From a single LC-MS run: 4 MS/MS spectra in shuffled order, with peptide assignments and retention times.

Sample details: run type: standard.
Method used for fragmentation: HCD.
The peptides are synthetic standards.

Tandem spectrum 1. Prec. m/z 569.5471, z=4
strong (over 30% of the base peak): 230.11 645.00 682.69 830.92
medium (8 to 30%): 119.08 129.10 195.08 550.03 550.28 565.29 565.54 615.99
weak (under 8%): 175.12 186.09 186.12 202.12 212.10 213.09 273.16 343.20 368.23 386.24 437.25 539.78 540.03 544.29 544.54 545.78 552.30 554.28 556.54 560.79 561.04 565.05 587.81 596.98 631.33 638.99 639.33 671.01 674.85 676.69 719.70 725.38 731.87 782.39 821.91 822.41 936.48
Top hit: TQLSGKPTNSSATELSLRNDR (very high, 99%)
Fragment ions:
682.69  y19+++
230.11  b2
645.00  y18+++
830.92  y15++
565.54  prec-NH3++++ isotope
565.29  prec-NH3++++
615.99  y17+++
186.12  internal GK
343.20  b3
554.28  y15+++
674.85  y12++
631.33  y11++
587.81  y10++
565.05  prec-H2O++++
273.16  internal SGK
552.30  y9++
212.10  b2-H2O
202.12  a2
175.12  y1
386.24  internal LSGK
731.87  y13++
437.25  y7++
596.98  y16+++
822.41  y15-NH3++
782.39  y14++
725.38  y20+++
213.09  b2-NH3
544.29  y20++++
544.54  y20++++ isotope
821.91  y15-H2O++
Retention time: 23.4 min

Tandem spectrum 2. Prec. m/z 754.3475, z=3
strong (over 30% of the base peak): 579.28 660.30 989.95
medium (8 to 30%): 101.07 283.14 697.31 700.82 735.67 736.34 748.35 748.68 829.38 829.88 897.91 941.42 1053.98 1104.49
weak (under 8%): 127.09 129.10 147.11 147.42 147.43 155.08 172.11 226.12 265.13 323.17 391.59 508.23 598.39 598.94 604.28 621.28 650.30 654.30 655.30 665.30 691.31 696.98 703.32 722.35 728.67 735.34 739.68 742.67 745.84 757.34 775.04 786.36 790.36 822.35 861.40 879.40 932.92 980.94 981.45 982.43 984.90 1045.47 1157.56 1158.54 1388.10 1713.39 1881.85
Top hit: GPQPSHWAAGDGPTQERC(+57.02)GPR (very high, 99%)
Fragment ions:
989.95  y18++
579.28  y10++
660.30  y18+++
829.88  y15++ isotope
829.38  y15++
748.68  prec-NH3+++
736.34  y14++
1104.49  b11
101.07  Imm-Q
748.35  prec-H2O+++
941.42  y17++
283.14  b3
897.91  y16++
700.82  y13++
1053.98  y19++
323.17  y5++
1157.56  y10
604.28  b6
127.09  a2
665.30  y12++
981.45  y18-NH3++
735.34  b15-H2O++
155.08  b2
265.13  b3-H2O
1045.47  y19-NH3++
790.36  b7
226.12  internal PQ
980.94  y18-H2O++
861.40  b8
757.34  y6-NH3
650.30  internal PSHWAA
508.23  internal PSHW
1881.85  y17
932.92  y17-NH3++
Retention time: 19.4 min

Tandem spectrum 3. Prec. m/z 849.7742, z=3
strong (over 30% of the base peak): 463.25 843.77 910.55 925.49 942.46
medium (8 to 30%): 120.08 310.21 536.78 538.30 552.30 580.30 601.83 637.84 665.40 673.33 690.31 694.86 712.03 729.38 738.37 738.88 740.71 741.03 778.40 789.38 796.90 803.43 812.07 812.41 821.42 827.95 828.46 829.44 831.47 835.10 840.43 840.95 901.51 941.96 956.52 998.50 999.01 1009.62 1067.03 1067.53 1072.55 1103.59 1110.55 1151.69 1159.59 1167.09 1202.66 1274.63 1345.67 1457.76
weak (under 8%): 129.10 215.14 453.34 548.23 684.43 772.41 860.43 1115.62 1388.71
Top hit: LTLSHIYQFVADSFPFYQRSK (very high, 99%)
Fragment ions:
925.49  y7
843.77  prec-H2O+++
463.25  y7++
942.46  y15++ isotope
1067.53  y17++ isotope
552.30  b9++
778.40  y19+++
999.01  y16++ isotope
941.96  y15++
1103.59  b9
120.08  Imm-F
580.30  y9++
665.40  b6
998.50  y16++
601.83  b10++
1067.03  y17++
828.46  b7
729.38  b13-H2O++
1110.55  y18++
738.37  b13++
1159.59  y9
1202.66  b10
694.86  b12++
956.52  b8
536.78  y8++
740.71  y18+++
310.21  b3-H2O
673.33  y11++
1167.09  y19++
1072.55  y8
215.14  b2
1388.71  b12
860.43  b15++
129.10  y1-H2O
Retention time: 57.1 min

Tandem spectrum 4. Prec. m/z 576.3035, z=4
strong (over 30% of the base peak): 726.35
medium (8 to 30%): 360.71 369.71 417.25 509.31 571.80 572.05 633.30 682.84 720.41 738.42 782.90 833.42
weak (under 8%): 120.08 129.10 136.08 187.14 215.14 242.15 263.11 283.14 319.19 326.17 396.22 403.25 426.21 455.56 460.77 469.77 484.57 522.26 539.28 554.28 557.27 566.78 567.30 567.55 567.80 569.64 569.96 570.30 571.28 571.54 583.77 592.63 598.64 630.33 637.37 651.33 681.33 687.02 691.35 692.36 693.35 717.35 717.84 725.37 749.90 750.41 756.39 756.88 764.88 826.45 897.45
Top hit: PGQLIQTISVVDRDEPQGGHR (very high, 99%)
Fragment ions:
726.35  y13++
633.30  y11++
572.05  prec-NH3++++
571.80  prec-H2O++++
682.84  y12++
738.42  b7
833.42  y15++
720.41  b7-H2O
509.31  b5
782.90  y14++
583.77  y10++
637.37  b6
396.22  b4
484.57  y13+++
326.17  y6++
717.84  y13-NH3++
717.35  y13-H2O++
522.26  y14+++
598.64  y16+++
283.14  b3
187.14  internal TI-CO
897.45  y16++
455.56  y12+++
554.28  y5
242.15  internal QL
651.33  y6
215.14  internal TI
Retention time: 34.8 min